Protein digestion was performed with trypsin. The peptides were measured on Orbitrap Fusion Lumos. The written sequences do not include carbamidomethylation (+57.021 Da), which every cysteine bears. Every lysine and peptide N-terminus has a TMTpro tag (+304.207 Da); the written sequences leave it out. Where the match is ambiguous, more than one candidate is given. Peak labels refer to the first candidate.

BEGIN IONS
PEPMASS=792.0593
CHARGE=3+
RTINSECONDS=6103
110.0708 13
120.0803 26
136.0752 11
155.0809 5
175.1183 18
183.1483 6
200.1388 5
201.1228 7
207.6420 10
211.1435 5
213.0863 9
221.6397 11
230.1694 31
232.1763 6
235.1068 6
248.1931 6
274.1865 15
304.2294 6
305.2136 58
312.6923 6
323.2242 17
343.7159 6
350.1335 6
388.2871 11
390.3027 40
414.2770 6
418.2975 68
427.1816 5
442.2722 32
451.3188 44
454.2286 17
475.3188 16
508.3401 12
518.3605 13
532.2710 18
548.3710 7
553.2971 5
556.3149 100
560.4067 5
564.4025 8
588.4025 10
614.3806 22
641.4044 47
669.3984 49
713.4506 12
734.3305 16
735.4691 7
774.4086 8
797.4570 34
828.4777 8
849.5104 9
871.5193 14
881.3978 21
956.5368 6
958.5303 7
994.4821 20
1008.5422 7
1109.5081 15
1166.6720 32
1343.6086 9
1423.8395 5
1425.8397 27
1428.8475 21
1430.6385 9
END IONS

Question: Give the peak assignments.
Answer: 175.1183 [y1 +R]; 274.1865 [y2 +V]; 532.2710 [y4 +EE]; 734.3305 [y6 +SD]; 881.3978 [y7 +F]; 994.4821 [y8 +I]; 1109.5081 [y9 +D]; 1343.6086 [y11 +SF]; 1430.6385 [y12 +S]; 442.2722 [b1 +H]; 221.6397 [b1^2]; 556.3149 [b2 +N]; 669.3984 [b3 +I]; 797.4570 [b4 +Q]; 414.2770 [a1]; 641.4044 [a3]; 235.1068 [internal-FS]; 350.1335 [internal-SFD]; 110.0708 [H immonium]; 120.0803 [F immonium]; 305.2136 [tag ion]

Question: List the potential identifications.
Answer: HNIQFSSFDIFSDEEVR
Estimated probability: 99%

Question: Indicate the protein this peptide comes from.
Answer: Glutaredoxin-3 (Glrx3, Q9CQM9), residues 174 to 190.

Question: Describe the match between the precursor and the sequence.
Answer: Compared with the calculated m/z (792.0593), the error amounts to 0.0 ppm.